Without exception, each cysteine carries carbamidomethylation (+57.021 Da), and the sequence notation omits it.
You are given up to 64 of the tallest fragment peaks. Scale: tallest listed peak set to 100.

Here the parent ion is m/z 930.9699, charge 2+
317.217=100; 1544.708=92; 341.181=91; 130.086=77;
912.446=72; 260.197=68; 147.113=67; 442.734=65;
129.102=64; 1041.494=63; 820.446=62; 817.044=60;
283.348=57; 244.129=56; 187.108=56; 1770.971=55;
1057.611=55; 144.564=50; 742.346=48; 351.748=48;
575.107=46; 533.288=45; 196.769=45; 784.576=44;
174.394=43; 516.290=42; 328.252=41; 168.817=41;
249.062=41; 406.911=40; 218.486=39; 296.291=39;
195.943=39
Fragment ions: 147.113 -> y1, 260.197 -> y2, 317.217 -> y3, 533.288 -> y5, 820.446 -> y8, 742.346 -> b7, 912.446 -> b9, 1041.494 -> b10, 1544.708 -> b15, 129.102 -> y1-H2O, 130.086 -> y1-NH3, 187.108 -> a2, 244.129 -> a3
Hits: {"DVGRGQEAVESLSSEGLK": "90%"}
Mods: none
Formula: C76H129N23O31
Explained intensity: 47%
Source protein: carbonyl reductase (NADPH) (cbr1, A0A1L2DSA5)
Location: 37-54
Neutral mass: 1859.925 Da
Residues whose order the peaks leave open: D1-E7, A8-V9, S11-S13, S14-E15

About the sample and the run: The sample is from Dicentrarchus labrax. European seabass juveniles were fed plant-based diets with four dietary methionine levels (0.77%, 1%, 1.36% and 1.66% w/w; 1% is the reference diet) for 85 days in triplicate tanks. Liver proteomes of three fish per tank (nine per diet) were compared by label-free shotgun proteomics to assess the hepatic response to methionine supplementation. Sample details: material: liver; time: 85 days of feeding. Enzymatic digestion was performed using trypsin. For these measurements the instrument was Q Exactive.